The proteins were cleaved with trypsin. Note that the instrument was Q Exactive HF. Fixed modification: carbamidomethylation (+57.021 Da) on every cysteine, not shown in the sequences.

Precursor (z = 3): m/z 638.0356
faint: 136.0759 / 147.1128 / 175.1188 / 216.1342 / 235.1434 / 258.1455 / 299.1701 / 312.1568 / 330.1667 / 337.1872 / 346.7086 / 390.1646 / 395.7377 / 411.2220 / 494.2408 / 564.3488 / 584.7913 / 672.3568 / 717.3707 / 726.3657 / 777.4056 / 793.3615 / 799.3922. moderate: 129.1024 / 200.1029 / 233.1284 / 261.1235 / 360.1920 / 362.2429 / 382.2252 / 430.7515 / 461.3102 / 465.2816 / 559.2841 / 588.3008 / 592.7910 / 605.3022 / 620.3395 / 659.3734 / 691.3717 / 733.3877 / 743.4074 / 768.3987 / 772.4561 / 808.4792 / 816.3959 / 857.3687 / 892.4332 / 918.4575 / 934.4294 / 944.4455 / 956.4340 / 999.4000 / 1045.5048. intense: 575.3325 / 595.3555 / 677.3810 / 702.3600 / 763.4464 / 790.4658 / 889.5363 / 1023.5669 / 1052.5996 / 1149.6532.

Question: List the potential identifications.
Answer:
  AQVKPAPAPYVLTDVSKK (99%)

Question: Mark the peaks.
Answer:
129.1024 → y1-H2O+
136.0759 → imm(Y)
147.1128 → y1+
200.1029 → b2+
216.1342 → SK internal
233.1284 → PY-CO internal
261.1235 → PY internal
299.1701 → b3+
312.1568 → LTD-H2O internal
330.1667 → LTD internal
337.1872 → PAPA internal
346.7086 → b7++
360.1920 → PYV internal
362.2429 → y3+
382.2252 → b8++
395.7377 → y7++
430.7515 → b9++
461.3102 → y4+
575.3325 → y10++
595.3555 → b6+
659.3734 → y12++
677.3810 → y6+
763.4464 → b8+
772.4561 → y7-H2O+
790.4658 → y7+
889.5363 → y8+
1023.5669 → b10+
1052.5996 → y9+
1149.6532 → y10+

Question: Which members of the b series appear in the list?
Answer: b2, b3, b6, b7, b8, b9 and b10.

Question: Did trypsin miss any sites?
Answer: Uncut after K17; total 1.

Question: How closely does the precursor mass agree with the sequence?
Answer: By calculation the m/z is 638.0349, which means an error of +1.1 ppm.